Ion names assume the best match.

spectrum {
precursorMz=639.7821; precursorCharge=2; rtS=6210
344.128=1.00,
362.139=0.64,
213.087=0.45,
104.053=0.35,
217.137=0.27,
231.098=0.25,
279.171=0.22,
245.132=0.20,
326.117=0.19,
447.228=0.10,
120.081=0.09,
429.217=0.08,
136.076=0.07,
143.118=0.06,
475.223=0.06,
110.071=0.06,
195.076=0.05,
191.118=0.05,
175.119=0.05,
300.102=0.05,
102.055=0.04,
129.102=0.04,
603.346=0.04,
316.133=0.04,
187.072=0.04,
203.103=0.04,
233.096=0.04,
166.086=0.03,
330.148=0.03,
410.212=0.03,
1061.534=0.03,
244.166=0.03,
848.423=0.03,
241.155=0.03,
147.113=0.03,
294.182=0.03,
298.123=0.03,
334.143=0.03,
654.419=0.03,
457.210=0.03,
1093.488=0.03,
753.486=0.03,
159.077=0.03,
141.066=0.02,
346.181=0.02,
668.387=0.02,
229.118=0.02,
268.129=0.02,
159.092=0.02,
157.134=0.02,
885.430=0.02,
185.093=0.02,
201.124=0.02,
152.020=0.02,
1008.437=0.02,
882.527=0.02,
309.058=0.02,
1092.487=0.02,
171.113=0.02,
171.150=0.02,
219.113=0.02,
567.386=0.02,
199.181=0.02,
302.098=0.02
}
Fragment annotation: none made
Call: no confident match
Neutral mass: 1277.550 Da

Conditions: The protease here was trypsin. Instrument used: Orbitrap Exploris 240. Fragmentation used: HCD.